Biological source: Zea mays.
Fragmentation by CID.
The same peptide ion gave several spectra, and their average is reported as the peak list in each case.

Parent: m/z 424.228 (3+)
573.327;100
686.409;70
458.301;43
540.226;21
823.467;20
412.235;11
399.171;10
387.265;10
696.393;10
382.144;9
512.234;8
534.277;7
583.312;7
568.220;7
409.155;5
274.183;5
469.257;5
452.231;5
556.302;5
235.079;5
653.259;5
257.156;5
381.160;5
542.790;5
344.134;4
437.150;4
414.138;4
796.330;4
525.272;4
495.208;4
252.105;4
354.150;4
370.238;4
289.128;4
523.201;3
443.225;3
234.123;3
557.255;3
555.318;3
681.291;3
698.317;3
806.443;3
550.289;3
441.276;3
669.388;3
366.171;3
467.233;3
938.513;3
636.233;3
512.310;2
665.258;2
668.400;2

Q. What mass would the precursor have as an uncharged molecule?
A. The expression (m/z − 1.00728) × 3 evaluates to 1269.662 Da.

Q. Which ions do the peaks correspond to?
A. 274.183 y2; 387.265 y3; 458.301 y4; 573.327 y5; 686.409 y6; 823.467 y7; 412.235 y7 2+; 469.257 y8 2+; 542.790 y9 2+; 257.156 y2-NH3; 370.238 y3-NH3; 441.276 y4-NH3; 555.318 y5-H2O; 556.302 y5-NH3; 668.400 y6-H2O; 669.388 y6-NH3; 806.443 y7-NH3; 534.277 y9-NH3 2+; 568.220 b4-NH3; 796.330 b6-NH3; 252.105 int(NH); 366.171 int(HID); 399.171 int(FNH)

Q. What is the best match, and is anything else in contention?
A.
- WFNHIDALVR, probability 0.99

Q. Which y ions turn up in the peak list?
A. y2, y3, y4, y5, y6, y7, y8 and y9.

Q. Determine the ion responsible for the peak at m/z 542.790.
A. That peak, m/z 542.790, is y9 2+: the last 9 residues (FNHIDALVR), charge 2+.

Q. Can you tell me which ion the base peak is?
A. Ion y5 is the peak at m/z 573.327: the last 5 residues (DALVR), charge 1+.